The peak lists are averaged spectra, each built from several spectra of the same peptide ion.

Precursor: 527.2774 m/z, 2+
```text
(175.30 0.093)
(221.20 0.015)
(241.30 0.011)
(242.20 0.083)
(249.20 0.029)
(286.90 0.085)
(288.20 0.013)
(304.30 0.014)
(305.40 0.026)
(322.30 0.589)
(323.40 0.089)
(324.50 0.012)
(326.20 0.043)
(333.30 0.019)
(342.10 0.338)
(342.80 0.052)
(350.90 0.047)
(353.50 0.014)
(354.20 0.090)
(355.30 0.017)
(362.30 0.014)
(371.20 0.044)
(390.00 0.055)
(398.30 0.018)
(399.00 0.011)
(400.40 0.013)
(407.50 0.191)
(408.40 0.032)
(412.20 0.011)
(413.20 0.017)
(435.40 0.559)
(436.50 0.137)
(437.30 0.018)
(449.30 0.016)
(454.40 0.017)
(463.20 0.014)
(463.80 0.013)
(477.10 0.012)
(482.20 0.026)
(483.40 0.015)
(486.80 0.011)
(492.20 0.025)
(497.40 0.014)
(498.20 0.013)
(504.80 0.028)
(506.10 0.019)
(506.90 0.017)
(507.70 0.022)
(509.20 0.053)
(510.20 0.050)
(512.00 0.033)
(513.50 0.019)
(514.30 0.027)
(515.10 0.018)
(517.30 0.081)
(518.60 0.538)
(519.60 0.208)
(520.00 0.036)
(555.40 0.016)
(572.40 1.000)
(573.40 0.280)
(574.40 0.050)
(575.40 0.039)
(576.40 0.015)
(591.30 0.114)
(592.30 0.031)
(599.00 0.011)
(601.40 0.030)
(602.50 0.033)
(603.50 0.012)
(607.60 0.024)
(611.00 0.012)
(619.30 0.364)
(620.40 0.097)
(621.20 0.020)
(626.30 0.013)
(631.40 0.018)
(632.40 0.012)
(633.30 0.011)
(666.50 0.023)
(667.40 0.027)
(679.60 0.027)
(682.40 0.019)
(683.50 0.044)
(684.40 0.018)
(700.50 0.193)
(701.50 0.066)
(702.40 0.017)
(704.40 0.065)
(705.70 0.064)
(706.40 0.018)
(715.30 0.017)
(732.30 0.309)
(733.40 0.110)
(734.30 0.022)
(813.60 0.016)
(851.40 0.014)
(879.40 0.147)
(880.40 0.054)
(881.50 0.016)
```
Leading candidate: Q[Gln->pyro-Glu]EIQHLFR
How sure: high, 99%
Alternatives: none close
Modified residues: cyclisation to pyroglutamate on Q1 | Calculated monoisotopic mass: 1052.5403 Da | Matched intensity: 68% | Cleavages seen: 6 of 7 | Species: Rattus norvegicus | Residues the ladder does not order: Q1-E2
Interpreted peaks:
y1: 175.30
y4(2+): 286.90
y2: 322.30
a3: 326.20
y5(2+): 350.90
b3: 354.20
b3 M+1: 355.30
y6(2+): 407.50
y3: 435.40
y3 M+1: 436.50
b4: 482.20
precursor-H2O(2+): 518.60
y4: 572.40
y4 M+1: 573.40
b5-H2O: 601.40
b5: 619.30
b5 M+1: 620.40
y5-NH3: 683.50
y5-NH3 M+1: 684.40
y5: 700.50
y5 M+1: 701.50
a6: 704.40
b6: 732.30
b6 M+1: 733.40
b7: 879.40
b7 M+1: 880.40

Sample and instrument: The sample was sourced from Rattus norvegicus. Peptide fragmentation: CID. Fragments were measured at unit resolution, so match them within 0.5 m/z.